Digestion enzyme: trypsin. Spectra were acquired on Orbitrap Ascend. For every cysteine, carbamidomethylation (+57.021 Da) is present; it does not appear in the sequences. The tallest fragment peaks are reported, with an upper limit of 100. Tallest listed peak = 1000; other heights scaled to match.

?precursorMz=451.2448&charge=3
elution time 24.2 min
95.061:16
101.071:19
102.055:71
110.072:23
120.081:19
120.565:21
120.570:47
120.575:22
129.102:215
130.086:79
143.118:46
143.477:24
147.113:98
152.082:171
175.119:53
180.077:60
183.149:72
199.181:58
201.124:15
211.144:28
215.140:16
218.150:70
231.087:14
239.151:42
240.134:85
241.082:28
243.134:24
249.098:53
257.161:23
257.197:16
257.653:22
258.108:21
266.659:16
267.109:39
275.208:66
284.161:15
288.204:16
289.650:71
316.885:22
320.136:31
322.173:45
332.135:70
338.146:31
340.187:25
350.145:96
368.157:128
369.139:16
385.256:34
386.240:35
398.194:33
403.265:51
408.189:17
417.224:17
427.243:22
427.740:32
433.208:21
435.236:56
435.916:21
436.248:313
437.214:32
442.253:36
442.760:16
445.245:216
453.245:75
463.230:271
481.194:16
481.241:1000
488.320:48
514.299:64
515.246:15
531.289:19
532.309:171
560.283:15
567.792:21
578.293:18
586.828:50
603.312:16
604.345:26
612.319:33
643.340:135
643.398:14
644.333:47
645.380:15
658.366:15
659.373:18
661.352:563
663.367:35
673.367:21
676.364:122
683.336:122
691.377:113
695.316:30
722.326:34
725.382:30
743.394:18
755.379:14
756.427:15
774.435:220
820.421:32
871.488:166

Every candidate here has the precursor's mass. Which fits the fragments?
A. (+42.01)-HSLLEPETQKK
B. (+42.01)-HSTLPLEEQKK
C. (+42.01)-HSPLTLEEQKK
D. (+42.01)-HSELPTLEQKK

(+42.01)-HSTLPLEEQKK, choice B. Looking at matched b and y ions, we get 7 for A, 19 for B, 15 for C and 10 for D.

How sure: probable
Fragment annotation: b4 (481.24); y5 (661.35); y7 2+ (436.25); b4-H2O (463.23); y6 (774.44); precursor-H2O 3+ (445.25); y1-H2O (129.10); y4 (532.31); a1 (152.08); y7 (871.49); y5-H2O (643.34); b3 (368.16); precursor 2+ (676.36); b6 (691.38); y1 (147.11); b3-H2O (350.15); y1-NH3 (130.09); a4 (453.25); int LP-CO (183.15); b5 2+ (289.65); immonium E (102.06); y2 (275.21); y4-H2O (514.30); b1 (180.08); b2-H2O (249.10); y3 (403.27); y10 2+ (586.83); y5-H2O 2+ (322.17); b2 (267.11); y3-NH3 (386.24); y3-H2O (385.26); b7 (820.42); int PLEEQK (725.38); int LP (211.14); int PLE (340.19); int LE (243.13); immonium H (110.07); int QK (257.16); y4-H2O 2+ (257.65); y7-H2O 2+ (427.24); int EQ (258.11); b6-H2O (673.37); immonium Q (101.07); b5 (578.29); int TL (215.14); y2-H2O (257.20); y4 2+ (266.66); b10 2+ (603.31); b5-H2O (560.28); y6-H2O (756.43); int EEQK (515.25)